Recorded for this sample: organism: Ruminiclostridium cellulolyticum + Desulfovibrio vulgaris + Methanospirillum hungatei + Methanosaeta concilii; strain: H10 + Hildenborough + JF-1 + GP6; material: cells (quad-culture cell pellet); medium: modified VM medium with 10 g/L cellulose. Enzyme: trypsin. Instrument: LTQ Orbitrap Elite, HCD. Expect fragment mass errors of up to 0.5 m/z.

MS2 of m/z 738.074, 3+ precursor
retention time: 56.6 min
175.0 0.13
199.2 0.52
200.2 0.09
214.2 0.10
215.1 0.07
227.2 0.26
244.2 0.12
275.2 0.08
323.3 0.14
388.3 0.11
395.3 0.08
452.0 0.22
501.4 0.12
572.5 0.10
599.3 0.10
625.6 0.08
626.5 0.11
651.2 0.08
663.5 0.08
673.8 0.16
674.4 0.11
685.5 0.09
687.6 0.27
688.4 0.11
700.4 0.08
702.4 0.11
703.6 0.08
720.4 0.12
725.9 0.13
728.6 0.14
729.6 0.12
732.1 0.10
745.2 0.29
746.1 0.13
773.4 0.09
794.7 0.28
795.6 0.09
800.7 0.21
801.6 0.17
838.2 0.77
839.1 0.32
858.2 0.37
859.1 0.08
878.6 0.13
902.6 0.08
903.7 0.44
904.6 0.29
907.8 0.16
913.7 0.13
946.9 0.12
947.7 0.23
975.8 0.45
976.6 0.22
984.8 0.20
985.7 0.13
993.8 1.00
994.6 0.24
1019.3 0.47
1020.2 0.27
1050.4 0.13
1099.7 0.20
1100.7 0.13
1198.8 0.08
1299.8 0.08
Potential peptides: {"LLGDVNGDETVDAIDLAILKK": "near certain, 99%"}
PTMs: none | Chemical formula: C97H166N24O34 | Calculated monoisotopic mass: 2211.1998 Da | Intensity explained: 33% | Bonds covered: 14 of 20 | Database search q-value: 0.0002 | From protein: Endoglucanase F (celCCF, P37698) | Location: 664-684 | Protein's organism: Ruminiclostridium cellulolyticum | Observed mass: 2211.200 Da | Residues whose order the peaks leave open: G3-D4, N6-T10
Ion assignments: 199.2 = a2, 227.2 = b2, 275.2 = y2, 388.3 = y3, 501.4 = y4, 572.5 = y5, 685.5 = y6, 800.7 = y7, 858.2 = y16(2+), 907.8 = y17(2+), 913.7 = y8, 984.8 = y9, 985.7 = y9 13C, 993.8 = y19(2+), 1050.4 = y20(2+), 1099.7 = y10, 1100.7 = y10 13C, 1198.8 = y11